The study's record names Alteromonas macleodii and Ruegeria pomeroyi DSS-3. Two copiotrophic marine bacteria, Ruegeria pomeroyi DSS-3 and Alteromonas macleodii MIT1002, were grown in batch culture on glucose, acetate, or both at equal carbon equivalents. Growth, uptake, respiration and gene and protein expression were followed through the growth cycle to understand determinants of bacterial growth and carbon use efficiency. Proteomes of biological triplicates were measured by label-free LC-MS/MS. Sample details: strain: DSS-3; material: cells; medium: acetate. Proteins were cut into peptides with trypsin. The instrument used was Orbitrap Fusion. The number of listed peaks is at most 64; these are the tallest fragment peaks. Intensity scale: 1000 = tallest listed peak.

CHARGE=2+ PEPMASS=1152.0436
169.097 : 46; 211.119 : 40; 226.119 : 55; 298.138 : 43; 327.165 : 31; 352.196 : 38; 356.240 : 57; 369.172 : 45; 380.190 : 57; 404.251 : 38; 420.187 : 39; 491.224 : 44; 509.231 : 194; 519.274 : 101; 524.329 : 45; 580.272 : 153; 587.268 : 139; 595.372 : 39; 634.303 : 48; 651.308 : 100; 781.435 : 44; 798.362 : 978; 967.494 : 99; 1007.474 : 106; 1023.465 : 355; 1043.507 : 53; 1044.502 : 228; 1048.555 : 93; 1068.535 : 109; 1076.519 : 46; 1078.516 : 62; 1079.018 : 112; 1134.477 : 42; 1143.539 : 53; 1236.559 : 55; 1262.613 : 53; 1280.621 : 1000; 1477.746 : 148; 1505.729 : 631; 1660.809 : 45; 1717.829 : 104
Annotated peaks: 587.27 y6, 798.36 y9, 1023.47 y11, 356.24 b3, 524.33 b5, 595.37 b6, 781.44 b8, 967.49 b10, 1068.54 b11, 1280.62 b13, 1505.73 b15, 1007.47 b21^2+, 1078.52 b23^2+, 211.12 b2-NH3, 1262.61 b13-H2O, 1477.75 a15, 1143.54 precursor-NH3^2+, 169.10 PA internal, 226.12 PQ internal, 298.14 PAE internal, 380.19 PQPG internal, 509.23 PGGPAE internal, 1079.02 b23^2+ iso1
Peptide call: ARKPAAGEGETPDPQPGGPAEAAE
Estimated confidence: 90%
Monoisotopic mass: 2302.0826 Da | Bond coverage: 11 of 23 | From protein: DUF4167 domain-containing protein (SPO2459, Q5LQM9) | Observed mass: 2302.073 Da | Order taken from the database: A1-K3, P4-A5, G7-E8, G9-E10, P12-D13, P14-Q15, P16-G18, P19-E21